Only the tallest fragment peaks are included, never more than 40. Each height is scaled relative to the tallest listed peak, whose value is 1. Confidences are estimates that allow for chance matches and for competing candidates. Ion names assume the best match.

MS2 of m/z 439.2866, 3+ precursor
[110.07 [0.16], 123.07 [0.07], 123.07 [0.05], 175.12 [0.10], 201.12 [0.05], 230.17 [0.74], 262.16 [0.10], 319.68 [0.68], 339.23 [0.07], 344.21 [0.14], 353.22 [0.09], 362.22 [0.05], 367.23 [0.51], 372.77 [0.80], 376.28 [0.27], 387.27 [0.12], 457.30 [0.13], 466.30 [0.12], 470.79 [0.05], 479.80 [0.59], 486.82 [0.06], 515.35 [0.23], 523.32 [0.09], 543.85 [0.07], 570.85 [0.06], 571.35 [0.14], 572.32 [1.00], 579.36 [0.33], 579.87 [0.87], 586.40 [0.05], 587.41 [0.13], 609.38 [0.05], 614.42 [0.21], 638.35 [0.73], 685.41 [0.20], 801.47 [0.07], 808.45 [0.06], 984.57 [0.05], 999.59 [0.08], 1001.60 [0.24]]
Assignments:
m/z 230.17: tag ion
m/z 344.21: b1
m/z 372.77: y4²⁺
m/z 376.28: y1
m/z 457.30: b2
m/z 470.79: b6²⁺
m/z 486.82: y6²⁺
m/z 515.35: y2-NH3
m/z 572.32: b3
m/z 614.42: y3-NH3
m/z 685.41: b4
Peptide call: (+229.16)-NIDIVRK(+229.16) - 99%
Formula: C53[13C]8H108N14[15N]2O15; Intensity explained: 40%; Backbone bonds with an ion: 5 of 6; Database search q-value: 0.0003; From protein: Aconitate hydratase, mitochondrial (ACO2, A0ABI8ADN6); Residues: 58-64; Taxon: Felis catus; Precursor neutral mass: 1314.838 Da; Order not fixed by the main ion series: V5-R6

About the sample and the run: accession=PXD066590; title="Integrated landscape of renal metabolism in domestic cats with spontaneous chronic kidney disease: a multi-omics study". The sample material stems from Felis catus. Sample details: material: kidney medulla. Digestion was done with trypsin. Measured on Orbitrap Fusion Lumos.